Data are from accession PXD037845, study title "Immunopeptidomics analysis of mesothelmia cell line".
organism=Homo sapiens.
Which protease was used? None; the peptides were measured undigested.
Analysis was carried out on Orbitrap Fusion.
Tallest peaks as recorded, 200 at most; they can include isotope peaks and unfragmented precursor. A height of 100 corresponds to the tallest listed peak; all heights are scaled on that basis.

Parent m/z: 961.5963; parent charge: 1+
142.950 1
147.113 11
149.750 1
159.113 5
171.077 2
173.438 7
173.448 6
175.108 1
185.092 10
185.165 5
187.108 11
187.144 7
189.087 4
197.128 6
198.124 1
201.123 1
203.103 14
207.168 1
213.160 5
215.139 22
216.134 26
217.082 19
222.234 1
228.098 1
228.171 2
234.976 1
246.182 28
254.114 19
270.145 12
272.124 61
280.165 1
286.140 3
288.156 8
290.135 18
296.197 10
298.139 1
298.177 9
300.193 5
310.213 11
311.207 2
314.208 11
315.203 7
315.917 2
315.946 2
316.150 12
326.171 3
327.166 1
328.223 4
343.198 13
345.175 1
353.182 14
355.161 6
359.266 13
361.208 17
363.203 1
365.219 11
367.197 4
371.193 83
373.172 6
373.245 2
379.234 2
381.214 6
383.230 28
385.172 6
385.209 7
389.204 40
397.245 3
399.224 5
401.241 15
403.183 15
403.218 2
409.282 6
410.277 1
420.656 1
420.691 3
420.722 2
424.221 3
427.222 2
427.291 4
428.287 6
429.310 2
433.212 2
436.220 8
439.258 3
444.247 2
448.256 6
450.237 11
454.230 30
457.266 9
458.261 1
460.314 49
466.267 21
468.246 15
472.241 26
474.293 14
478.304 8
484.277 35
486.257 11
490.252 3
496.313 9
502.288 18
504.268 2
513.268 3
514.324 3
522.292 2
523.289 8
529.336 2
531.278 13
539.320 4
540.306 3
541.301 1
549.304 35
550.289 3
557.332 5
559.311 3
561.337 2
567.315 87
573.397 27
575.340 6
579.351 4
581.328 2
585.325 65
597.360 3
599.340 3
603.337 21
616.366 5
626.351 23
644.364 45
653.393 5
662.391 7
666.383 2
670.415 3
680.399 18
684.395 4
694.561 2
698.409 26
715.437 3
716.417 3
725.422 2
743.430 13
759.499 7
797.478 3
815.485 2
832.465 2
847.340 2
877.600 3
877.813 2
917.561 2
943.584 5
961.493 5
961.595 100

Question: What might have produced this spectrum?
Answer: TTSVITIVK
P(correct): 99%

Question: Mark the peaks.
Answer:
961.595  precursor+
371.193  b4-H2O+
585.325  b6-H2O+
460.314  y4+
389.204  b4+
484.277  b5-H2O+
246.182  y2+
573.397  y5+
698.409  b7-H2O+
603.337  b6+
290.135  b3+
502.288  b5+
361.208  a4+
401.241  TSVI internal
203.103  b2+
474.293  a5+
359.266  y3+
270.145  TSV-H2O internal
147.113  y1+
314.208  VIT internal
310.213  ITI-H2O internal
296.197  VIT-H2O internal
288.156  TSV internal
759.499  y7+
575.340  a6+
300.193  SVI internal
943.584  precursor-H2O+
427.291  VITI internal
328.223  ITI internal
716.417  b7+
797.478  b8-H2O+
815.485  b8+
228.171  y2-H2O+
175.108  a2+

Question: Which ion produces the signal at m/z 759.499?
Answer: m/z 759.499: y7+, the last 7 residues (SVITIVK), charge 1+.

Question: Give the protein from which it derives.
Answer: Transcription factor MafK (MAFK, O60675), residues 133 to 141.